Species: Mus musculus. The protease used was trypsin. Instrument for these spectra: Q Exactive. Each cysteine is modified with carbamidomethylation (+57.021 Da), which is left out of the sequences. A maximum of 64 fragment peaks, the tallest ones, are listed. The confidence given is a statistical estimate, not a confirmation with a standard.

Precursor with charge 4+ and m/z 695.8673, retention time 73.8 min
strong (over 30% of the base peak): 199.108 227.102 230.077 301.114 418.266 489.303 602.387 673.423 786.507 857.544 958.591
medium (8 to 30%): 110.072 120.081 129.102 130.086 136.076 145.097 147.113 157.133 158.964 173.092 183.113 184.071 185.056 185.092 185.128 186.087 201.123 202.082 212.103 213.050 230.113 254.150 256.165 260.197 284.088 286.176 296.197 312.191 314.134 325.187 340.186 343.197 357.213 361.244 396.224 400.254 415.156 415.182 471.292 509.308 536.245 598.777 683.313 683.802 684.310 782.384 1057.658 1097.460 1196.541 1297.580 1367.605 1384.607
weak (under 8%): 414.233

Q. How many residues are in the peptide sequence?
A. 27 residues in total.

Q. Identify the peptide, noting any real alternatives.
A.
- NDANPETHAFVTSPEIVTALAIAGTLK (confidence 0.99)

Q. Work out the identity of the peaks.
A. 110.072 (imm. H), 120.081 (imm. F), 129.102 (y1-H2O), 130.086 (y1-NH3), 145.097 (internal-TA-CO), 147.113 (y1), 157.133 (internal-AL-CO), 173.092 (internal-TA), 185.092 (internal-SP), 185.128 (internal-AL), 186.087 (internal-AN), 199.108 (internal-PE-CO), 201.123 (y4-NH3²⁺), 202.082 (a2), 212.103 (internal-NP), 213.050 (b2-NH3), 227.102 (internal-PE), 230.077 (b2), 230.113 (internal-AGT), 256.165 (internal-ALA), 260.197 (y2), 284.088 (b3-NH3), 286.176 (internal-TAL), 301.114 (b3), 314.134 (internal-SPE), 340.186 (internal-PEI), 343.197 (internal-IAGT), 357.213 (internal-TALA), 361.244 (y3), 400.254 (y4-H2O), 415.156 (b4), 415.182 (internal-TSPE), 418.266 (y4), 471.292 (y5-H2O), 489.303 (y5), 536.245 (internal-PETHA), 602.387 (y6), 673.423 (y7), 683.313 (internal-PETHAF), 683.802 (b13-H2O²⁺), 786.507 (y8), 857.544 (y9), 958.591 (y10), 1057.658 (y11), 1097.460 (b10), 1196.541 (b11), 1297.580 (b12), 1384.607 (b13)